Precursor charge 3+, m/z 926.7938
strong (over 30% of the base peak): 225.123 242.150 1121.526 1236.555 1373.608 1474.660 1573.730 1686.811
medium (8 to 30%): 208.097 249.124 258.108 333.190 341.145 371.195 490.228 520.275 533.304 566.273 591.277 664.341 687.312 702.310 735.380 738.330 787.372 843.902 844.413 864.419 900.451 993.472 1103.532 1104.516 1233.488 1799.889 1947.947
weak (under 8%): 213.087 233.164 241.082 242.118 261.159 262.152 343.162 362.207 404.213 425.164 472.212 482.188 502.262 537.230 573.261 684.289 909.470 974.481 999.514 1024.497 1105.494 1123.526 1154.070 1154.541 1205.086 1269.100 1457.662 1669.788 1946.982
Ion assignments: y2 +SR (262.152), y3 +A (333.190), y5 +TV (533.304), y6 +M (664.341), y7 +A (735.380), y8 +E (864.419), y9 +E (993.472), y10 +Q (1121.526), y11 +D (1236.555), y12 +H (1373.608), y12++ (687.312), y13 +T (1474.660), y14 +V (1573.730), y14++ (787.372), y15 +I (1686.811), y15++ (843.902), y16 +I (1799.889), y16++ (900.451), y17 +F (1946.982), y18++ +T (1024.497), y20++ +GT (1103.532), y21++ +T (1154.070), y23++ +ET (1269.100), b2 +IQ (242.150), b3 +E (371.195), b20++ (1123.526), y10-NH3 (1104.516), y15-NH3 (1669.788), b2-NH3 (225.123), internal-FI-CO (233.164), internal-TF (249.124), internal-QE (258.108), internal-FI (261.159), internal-TFI (362.207)
Interpretation: IQETTGTTFIIVTHDQEEAMTVASR (prob. 99%)
PTMs: none
Precursor mass error: +1.9 ppm
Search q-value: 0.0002
Measured neutral mass: 2777.360 Da

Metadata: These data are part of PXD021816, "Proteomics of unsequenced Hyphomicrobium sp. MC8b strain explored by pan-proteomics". The origin of the sample is Hyphomicrobium sp. MC8b. Conditions of this sample: strain: MC8b; material: cells; medium: mineral minimal medium; time: exponential phase; genome: PRJEB40967. The protein sample was treated with trypsin for digestion. The instrument in this experiment was Q Exactive HF.